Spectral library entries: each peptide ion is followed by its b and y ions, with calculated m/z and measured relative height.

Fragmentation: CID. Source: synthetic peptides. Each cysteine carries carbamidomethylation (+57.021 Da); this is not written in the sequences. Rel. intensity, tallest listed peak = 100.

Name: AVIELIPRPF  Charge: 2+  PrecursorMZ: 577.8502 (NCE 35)
263.139 6 y2
284.197 2 b3
413.239 8 b4
419.240 3 y3
436.255 1 y7^2+
446.784 5 b8^2+
492.797 19 y8^2+
495.311 5 b9^2+
516.293 100 y4
526.324 30 b5
542.332 2 y9^2+
629.377 29 y5
639.408 81 b6
736.460 3 b7
742.461 14 y6
871.504 10 y7
892.561 16 b8
984.588 4 y8
989.614 3 b9

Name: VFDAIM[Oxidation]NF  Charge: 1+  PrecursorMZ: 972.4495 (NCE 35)
362.171 7 b3
427.165 85 y3
433.208 14 b4
540.249 24 y4
546.292 40 b5
611.286 17 y5
693.328 94 b6
726.313 35 y6
807.371 100 b7
873.381 10 y7

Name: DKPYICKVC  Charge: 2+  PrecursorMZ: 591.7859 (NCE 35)
179.048 4 y1
244.129 6 b2
278.117 2 y2
406.212 3 y3
470.225 46 y7^2+
502.765 5 b8^2+
504.245 1 b4
534.272 35 y8^2+
566.242 15 y4
617.329 4 b5
679.327 13 y5
777.360 2 b6
842.390 8 y6
905.455 4 b7
939.443 100 y7
1004.523 10 b8

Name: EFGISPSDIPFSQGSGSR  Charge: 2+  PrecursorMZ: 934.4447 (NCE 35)
319.172 1 y3
334.140 2 b3
447.224 4 b4
463.226 7 y5
518.265 2 y10^2+
534.256 6 b5
591.284 4 y6
667.820 19 y13^2+
678.317 12 y7
711.336 26 y14^2+
718.341 1 b7
767.878 2 y15^2+
796.389 11 y16^2+
825.385 3 y8
833.368 9 b8
869.923 2 y17^2+
922.438 100 y9
946.452 15 b9
1035.522 13 y10
1043.504 1 b10
1150.549 4 y11
1190.573 5 b11
1237.581 2 y12
1277.605 1 b12
1334.634 49 y13
1405.663 3 b13
1421.666 29 y14

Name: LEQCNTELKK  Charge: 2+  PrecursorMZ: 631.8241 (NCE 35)
243.134 20 b2
275.208 13 y2
371.193 11 b3
388.292 30 y3
446.731 3 y7^2+
510.761 100 y8^2+
517.334 15 y4
531.223 7 b4
558.771 2 b9^2+
575.282 54 y9^2+
618.382 18 y5
645.266 3 b5
732.425 31 y6
746.314 8 b6
875.356 25 b7
892.456 77 y7
988.440 18 b8
1020.514 60 y8
1116.535 15 b9
1149.557 4 y9

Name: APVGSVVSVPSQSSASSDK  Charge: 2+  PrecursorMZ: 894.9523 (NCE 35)
412.219 2 b5
436.204 2 y4
507.241 1 y5
511.287 5 b6
594.273 1 y6
610.356 6 b7
681.305 6 y7
697.388 3 b8
761.373 2 y16^2+
796.456 10 b9
859.434 1 y18^2+
993.448 100 y10
1092.517 14 y11
1179.549 34 y12
1278.617 22 y13
1377.686 3 y14
1464.718 1 y15
1521.739 3 y16

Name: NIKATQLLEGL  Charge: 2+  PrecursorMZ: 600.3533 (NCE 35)
189.123 7 y2
228.134 10 b2
318.166 27 y3
356.229 12 b3
385.232 7 b7^2+
427.266 9 b4
431.250 20 y4
441.774 39 b8^2+
486.790 8 y9^2+
506.295 93 b9^2+
528.314 23 b5
534.806 91 b10^2+
543.332 10 y10^2+
544.334 45 y5
656.373 44 b6
672.393 14 y6
769.457 45 b7
773.440 8 y7
844.477 12 y8
882.541 100 b8
972.572 31 y9
1011.583 40 b9
1068.605 9 b10

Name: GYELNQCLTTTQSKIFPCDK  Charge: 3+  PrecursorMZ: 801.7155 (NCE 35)
350.135 9 b3
454.239 2 y7^2+
463.219 6 b4
497.755 4 y8^2+
519.223 14 y4
561.784 5 y9^2+
577.262 4 b5
612.308 8 y10^2+
662.832 17 y11^2+
666.292 10 y5
705.320 7 b6
713.356 15 y12^2+
769.898 19 y13^2+
779.376 5 y6
849.913 50 y14^2+
865.351 2 b7
869.427 3 b15^2+
907.471 1 y7
913.942 43 y15^2+
942.962 7 b16^2+
970.964 100 y16^2+
978.435 2 b8
1027.506 81 y17^2+
1079.483 2 b9
1092.027 42 y18^2+
1129.017 3 b19^2+
1180.530 1 b10

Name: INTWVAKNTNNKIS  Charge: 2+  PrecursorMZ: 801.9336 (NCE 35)
329.182 4 b3
347.229 1 y3
515.261 3 b4
571.801 4 b10^2+
575.315 2 y5
614.330 6 b5
628.823 3 b11^2+
637.846 3 y11^2+
676.362 11 y6
685.367 8 b6
688.370 11 y12^2+
692.870 12 b12^2+
745.392 2 y13^2+
749.412 100 b13^2+
790.405 4 y7
813.462 5 b7
918.500 6 y8
927.505 3 b8
989.537 16 y9
1028.552 3 b9
1088.606 9 y10
1142.595 3 b10
1256.638 6 b11
1274.685 3 y11
1375.733 1 y12
1384.733 2 b12

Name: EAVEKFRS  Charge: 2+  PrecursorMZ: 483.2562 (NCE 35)
201.087 23 b2
262.151 21 y2
269.161 6 y4^2+
300.155 11 b3
333.682 11 y5^2+
383.216 100 y6^2+
409.219 81 y3
418.735 92 y7^2+
429.198 10 b4
430.735 74 b7^2+
537.314 73 y4
557.293 3 b5
666.357 86 y5
704.361 5 b6
765.425 21 y6

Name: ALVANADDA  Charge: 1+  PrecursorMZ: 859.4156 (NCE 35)
284.197 4 b3
320.109 1 y3
355.234 9 b4
391.146 3 y4
469.277 20 b5
505.189 31 y5
540.314 40 b6
576.226 48 y6
655.341 50 b7
675.294 32 y7
770.368 100 b8
788.378 2 y8

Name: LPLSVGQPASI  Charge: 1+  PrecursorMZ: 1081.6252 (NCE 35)
324.228 2 b3
387.224 25 y4
411.260 3 b4
510.329 11 b5
515.282 4 y5
567.350 5 b6
572.304 4 y6
671.372 7 y7
695.409 100 b7
758.404 17 y8
792.461 4 b8
863.499 23 b9
871.488 5 y9
950.531 26 b10
968.541 15 y10

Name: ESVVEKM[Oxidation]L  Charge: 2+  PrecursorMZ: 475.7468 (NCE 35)
217.082 3 b2
279.137 25 y2
316.150 8 b3
318.175 8 y5^2+
367.709 10 y6^2+
407.232 76 y3
410.199 24 b7^2+
411.225 5 y7^2+
415.219 7 b4
536.275 100 y4
544.261 2 b5
635.343 58 y5
672.356 6 b6
734.412 12 y6
819.392 7 b7